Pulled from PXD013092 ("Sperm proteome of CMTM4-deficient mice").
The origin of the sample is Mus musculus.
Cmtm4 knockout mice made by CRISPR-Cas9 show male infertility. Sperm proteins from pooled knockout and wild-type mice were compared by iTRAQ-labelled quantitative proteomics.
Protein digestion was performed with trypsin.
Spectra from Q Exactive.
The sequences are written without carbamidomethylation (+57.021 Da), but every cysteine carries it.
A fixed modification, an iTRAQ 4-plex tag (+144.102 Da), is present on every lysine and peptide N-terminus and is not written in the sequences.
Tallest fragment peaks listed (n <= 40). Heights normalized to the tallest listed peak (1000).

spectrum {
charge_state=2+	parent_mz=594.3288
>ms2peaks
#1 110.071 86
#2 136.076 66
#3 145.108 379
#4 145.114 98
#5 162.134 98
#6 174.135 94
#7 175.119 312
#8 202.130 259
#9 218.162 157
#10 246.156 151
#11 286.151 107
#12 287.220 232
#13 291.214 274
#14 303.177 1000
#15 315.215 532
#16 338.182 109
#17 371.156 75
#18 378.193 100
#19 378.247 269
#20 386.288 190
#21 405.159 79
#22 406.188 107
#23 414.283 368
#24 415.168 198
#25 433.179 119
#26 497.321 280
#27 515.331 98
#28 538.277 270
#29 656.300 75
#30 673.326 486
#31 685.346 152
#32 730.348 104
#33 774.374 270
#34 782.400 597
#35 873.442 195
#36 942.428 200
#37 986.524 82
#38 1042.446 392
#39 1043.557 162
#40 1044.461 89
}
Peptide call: GLVTPGTDQR
Confidence in the match: confident
Runners-up: -
Modified residues: only the fixed ones
Formula: C47[13C]3H86N15[15N]O17
Calculated mass: 1186.6428 Da
Share of listed intensity explained: 56%
Backbone bonds with an ion: 6 of 9
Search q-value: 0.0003
Source protein: Glutamine rich 2 (Qrich2, A0A140LIY9)
Position in protein: 495-504
Protein's organism: Mus musculus
Precursor neutral mass: 1186.643 Da
What each peak is: {"175.12": "y1", "303.18": "y2", "673.33": "y6", "774.37": "y7", "873.44": "y8", "986.52": "y9", "202.13": "b1", "315.22": "b2", "414.28": "b3", "515.33": "b4", "286.15": "y2-NH3", "656.30": "y6-NH3", "497.32": "b4-H2O", "174.14": "a1", "287.22": "a2", "386.29": "a3", "371.16": "int. PGTD", "145.11": "intact tag"}